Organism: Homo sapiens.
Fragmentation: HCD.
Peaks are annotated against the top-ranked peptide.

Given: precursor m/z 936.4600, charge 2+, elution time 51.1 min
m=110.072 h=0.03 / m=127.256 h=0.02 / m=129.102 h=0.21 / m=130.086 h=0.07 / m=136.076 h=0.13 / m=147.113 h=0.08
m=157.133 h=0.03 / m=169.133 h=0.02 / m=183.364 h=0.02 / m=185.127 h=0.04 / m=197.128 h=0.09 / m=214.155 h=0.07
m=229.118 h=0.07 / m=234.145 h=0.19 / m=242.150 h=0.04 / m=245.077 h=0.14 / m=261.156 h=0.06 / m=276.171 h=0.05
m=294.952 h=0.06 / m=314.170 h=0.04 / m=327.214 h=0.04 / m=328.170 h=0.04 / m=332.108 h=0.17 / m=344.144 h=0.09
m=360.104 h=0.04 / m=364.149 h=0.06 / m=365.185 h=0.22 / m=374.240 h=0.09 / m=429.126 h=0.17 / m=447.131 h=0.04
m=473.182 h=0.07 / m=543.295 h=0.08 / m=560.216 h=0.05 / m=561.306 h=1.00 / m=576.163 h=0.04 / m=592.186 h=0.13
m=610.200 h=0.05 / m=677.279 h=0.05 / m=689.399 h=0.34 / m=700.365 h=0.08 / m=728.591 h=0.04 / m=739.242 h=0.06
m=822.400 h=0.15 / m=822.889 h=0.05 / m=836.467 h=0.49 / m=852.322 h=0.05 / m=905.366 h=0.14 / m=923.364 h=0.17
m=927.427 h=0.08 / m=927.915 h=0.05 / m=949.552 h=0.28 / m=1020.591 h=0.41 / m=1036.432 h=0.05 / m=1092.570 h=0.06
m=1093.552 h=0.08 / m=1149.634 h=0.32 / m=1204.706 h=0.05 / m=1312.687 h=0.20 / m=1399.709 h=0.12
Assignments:
| m/z | ion |
|---|---|
| 129.102 | y1-H2O |
| 130.086 | y1-NH3 |
| 136.076 | imm Y |
| 147.113 | y1 |
| 157.133 | int. AI-CO |
| 169.133 | int. PV-CO |
| 185.127 | int. AI |
| 197.128 | int. PV |
| 229.118 | b2 |
| 234.145 | y2 |
| 245.077 | int. DE |
| 276.171 | int. FK |
| 314.170 | int. EAI |
| 328.170 | int. PVM |
| 332.108 | int. DES |
| 344.144 | b3 |
| 360.104 | int. DDE |
| 364.149 | int. YEA |
| 365.185 | y3 |
| 447.131 | int. DDES |
| 473.182 | b4 |
| 543.295 | y5-H2O |
| 560.216 | b5 |
| 561.306 | y5 |
| 689.399 | y6 |
| 700.365 | y12 2+ |
| 822.400 | y14 2+ |
| 836.467 | y7 |
| 852.322 | b7 |
| 923.364 | b8 |
| 949.552 | y8 |
| 1020.591 | y9 |
| 1036.432 | b9 |
| 1149.634 | y10 |
| 1312.687 | y11 |
| 1399.709 | y12 |
Suggested sequence: IDDESYEAIFKPVMSK, probability 99%
Calculated monoisotopic mass: 1870.9023 Da
From protein: Histone deacetylase 1 (HDAC1, Q13547)
Observed mass: 1870.905 Da
Residues the ladder does not order: I1-D2, P12-V13